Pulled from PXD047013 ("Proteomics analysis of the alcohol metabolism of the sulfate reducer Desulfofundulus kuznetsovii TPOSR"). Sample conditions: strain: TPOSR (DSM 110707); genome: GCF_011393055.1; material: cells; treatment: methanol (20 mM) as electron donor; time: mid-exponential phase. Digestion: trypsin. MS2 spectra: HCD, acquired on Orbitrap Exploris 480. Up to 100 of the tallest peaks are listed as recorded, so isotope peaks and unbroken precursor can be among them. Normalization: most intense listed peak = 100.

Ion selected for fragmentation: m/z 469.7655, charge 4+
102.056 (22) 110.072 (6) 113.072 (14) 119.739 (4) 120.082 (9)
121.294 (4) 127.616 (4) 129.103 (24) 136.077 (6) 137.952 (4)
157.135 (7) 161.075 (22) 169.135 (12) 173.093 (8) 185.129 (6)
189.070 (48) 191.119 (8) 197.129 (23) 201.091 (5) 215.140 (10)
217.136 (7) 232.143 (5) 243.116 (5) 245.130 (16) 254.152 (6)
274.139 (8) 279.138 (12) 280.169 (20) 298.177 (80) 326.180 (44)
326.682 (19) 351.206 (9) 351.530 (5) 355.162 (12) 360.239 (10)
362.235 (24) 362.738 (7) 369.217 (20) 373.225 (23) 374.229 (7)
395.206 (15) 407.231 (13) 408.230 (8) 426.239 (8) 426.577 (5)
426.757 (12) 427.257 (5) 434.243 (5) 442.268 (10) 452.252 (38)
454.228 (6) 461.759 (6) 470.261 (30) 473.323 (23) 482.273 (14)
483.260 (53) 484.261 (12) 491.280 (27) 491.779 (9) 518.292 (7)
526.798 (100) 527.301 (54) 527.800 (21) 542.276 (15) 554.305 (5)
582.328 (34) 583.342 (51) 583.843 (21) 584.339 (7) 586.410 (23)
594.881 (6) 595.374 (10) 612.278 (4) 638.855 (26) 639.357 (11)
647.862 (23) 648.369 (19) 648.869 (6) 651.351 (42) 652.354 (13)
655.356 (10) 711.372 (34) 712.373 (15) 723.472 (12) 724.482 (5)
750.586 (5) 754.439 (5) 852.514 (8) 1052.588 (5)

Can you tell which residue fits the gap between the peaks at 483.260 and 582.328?
A difference of 99.068 is observed; it matches valine (V), residue mass 99.068.

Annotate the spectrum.
232.143 = y2 +GR | 360.239 = y3 +K | 473.323 = y4 +L | 586.410 = y5 +L | 723.472 = y6 +H | 362.235 = y6(2+) | 852.514 = y7 +E | 426.757 = y7(2+) | 491.280 = y8(2+) +E | 1052.588 = y9 +A | 526.798 = y9(2+) | 351.530 = y9(3+) | 583.342 = y10(2+) +I | 647.862 = y11(2+) +E | 483.260 = b5 | 582.328 = b6 +V | 711.372 = b7 +E | 482.273 = y8-H2O(2+) | 518.292 = y9-NH3(2+) | 638.855 = y11-H2O(2+) | 280.169 = b3-NH3 | 157.135 = internal IA-CO | 185.129 = internal IA | 355.162 = internal PADA | 102.056 = imm(E) | 110.072 = imm(H) | 362.738 = y6(2+) isotope | 427.257 = y7(2+) isotope | 484.261 = b5 isotope | 491.779 = y8(2+) isotope | 527.301 = y9(2+) isotope | 527.800 = y9(2+) 2nd isotope | 583.843 = y10(2+) isotope | 639.357 = y11-H2O(2+) isotope | 648.369 = y11(2+) isotope | 648.869 = y11(2+) 2nd isotope | 712.373 = b7 isotope

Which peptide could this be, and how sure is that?
* KPADAVEIAEEHLLKGR (very high, 99%)

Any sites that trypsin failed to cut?
1 (after K15).